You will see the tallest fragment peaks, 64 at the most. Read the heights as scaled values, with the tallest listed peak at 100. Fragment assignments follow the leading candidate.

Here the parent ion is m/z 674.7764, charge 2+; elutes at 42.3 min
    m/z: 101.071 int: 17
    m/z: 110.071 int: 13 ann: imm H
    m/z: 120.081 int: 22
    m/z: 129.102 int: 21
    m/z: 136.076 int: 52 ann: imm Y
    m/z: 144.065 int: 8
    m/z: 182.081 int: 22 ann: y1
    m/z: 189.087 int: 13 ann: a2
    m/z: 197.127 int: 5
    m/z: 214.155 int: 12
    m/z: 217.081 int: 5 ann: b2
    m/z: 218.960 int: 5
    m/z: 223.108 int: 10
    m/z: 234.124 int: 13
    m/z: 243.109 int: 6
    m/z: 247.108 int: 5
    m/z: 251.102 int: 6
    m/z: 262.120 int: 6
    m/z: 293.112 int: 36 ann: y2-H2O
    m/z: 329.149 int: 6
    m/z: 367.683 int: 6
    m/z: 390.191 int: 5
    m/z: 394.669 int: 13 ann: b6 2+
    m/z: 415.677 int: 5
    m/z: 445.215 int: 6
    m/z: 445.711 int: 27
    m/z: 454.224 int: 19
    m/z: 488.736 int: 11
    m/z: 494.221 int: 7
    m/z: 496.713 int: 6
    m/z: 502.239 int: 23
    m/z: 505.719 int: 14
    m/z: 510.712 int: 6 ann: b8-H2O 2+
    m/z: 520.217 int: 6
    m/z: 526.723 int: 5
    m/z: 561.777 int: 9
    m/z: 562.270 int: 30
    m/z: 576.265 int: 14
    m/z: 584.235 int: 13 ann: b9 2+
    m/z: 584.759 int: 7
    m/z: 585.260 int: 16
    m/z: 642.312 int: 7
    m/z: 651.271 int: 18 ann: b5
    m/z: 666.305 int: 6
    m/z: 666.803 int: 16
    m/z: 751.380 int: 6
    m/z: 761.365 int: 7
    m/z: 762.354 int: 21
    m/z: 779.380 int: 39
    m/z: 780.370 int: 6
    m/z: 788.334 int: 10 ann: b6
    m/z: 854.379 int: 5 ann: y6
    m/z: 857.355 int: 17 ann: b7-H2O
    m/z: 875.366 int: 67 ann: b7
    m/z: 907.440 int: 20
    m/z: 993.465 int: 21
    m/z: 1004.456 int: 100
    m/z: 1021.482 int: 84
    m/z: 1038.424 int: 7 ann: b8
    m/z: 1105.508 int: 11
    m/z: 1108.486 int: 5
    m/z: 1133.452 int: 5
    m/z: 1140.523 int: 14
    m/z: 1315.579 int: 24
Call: DTDYRHSYEY
ID confidence: 99%
Mods: none; Calculated monoisotopic mass: 1347.5368 Da; Precursor mass error: +1.1 ppm; Bond coverage: 7 of 9; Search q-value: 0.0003; From protein: Dual specificity protein kinase CLK2 (CLK2, P49760)

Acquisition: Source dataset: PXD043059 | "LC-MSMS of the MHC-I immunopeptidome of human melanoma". The sample was prepared from Homo sapiens. Digestion: none; peptides measured without protease treatment. Acquisition instrument: orbitrap.